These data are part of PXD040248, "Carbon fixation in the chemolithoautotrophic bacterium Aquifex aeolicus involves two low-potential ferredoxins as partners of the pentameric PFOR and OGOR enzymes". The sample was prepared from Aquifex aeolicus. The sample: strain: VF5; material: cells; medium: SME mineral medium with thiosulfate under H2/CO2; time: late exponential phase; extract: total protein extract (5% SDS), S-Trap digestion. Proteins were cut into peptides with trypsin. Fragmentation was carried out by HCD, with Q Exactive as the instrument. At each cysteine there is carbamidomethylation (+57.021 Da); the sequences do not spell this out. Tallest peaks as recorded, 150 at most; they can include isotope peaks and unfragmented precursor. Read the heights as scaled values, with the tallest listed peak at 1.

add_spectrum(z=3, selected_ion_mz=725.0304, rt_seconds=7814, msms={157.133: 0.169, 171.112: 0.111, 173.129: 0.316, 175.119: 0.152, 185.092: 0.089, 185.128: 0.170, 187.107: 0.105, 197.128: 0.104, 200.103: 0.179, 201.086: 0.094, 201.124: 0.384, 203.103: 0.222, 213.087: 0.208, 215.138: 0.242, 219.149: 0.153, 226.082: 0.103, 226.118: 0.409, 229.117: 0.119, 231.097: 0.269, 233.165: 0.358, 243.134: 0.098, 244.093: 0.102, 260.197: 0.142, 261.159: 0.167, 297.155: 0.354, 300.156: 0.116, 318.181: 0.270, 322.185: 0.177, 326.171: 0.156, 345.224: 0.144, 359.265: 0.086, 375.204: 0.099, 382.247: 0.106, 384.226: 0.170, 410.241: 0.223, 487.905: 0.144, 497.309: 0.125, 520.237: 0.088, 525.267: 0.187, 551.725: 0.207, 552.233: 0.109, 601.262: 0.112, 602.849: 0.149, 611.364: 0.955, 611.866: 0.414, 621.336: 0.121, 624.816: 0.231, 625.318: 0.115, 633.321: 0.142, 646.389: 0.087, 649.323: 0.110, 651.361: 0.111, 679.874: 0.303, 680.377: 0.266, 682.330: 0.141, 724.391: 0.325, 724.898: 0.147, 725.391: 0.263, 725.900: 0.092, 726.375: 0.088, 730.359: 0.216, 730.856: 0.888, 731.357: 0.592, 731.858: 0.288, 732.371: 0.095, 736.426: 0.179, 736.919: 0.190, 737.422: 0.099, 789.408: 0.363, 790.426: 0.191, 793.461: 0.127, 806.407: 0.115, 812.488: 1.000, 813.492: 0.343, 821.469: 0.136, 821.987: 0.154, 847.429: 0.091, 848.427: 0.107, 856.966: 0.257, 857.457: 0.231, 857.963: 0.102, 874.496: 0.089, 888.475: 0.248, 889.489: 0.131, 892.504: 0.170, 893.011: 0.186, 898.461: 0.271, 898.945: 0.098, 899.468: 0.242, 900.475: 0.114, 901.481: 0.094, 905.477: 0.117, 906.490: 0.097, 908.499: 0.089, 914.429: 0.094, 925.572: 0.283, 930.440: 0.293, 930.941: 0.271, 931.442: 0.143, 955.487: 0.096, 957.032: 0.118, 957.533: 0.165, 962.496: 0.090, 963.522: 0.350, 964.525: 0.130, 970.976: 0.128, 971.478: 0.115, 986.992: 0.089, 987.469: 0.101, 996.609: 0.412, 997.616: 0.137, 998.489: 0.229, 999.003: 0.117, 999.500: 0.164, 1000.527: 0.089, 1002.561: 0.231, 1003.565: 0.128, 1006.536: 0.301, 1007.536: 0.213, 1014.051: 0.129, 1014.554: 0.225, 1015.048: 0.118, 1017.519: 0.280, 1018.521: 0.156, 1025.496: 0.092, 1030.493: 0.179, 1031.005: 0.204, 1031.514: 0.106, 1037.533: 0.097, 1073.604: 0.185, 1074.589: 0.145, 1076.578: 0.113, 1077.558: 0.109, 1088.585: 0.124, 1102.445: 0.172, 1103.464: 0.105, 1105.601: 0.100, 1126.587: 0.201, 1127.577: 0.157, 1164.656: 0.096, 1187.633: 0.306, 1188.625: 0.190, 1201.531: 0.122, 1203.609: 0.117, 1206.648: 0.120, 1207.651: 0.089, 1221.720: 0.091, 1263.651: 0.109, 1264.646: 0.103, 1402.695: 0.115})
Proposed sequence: ISIM(ox)TNSFHYGTAIFEGIR
Posterior probability: 0.90
Modifications: oxidation on M4 | Elemental formula: C98H149N25O29S | Calculated mass: 2172.0674 Da | Backbone bonds with an ion: 10 of 18 | From protein: Probable branched-chain-amino-acid aminotransferase (ilvE, O67733) | Protein's organism: Aquifex aeolicus | Precursor neutral mass: 2172.069 Da | Stretches of unproven order: M4-T5, N6-F8, G11-I14, F15-E16, G17-I18
Labelled peaks:
- 201.124: b2+
- 963.522: y9+
- 173.129: a2+
- 930.440: y16++
- 930.941: y16++ 13C
- 1126.587: y10+
- 1030.493: y18++
- 175.119: y1+
- 345.224: y3+
- 931.442: y16++ 13C2
- 964.525: y9+ 13C
- 621.336: y5+
- 806.407: y14++
- 1263.651: y11+
- 1264.646: y11+ 13C
- 986.992: y17++
Likely interfering peptide: DLPQALPVEVLQK, charge 2, m/z 725.42; its peaks: b2+ 229.117, b3+ 326.171, b5+ 525.267, y7+ 812.488, y8+ 925.572, y9+ 996.609, y11+ 1221.720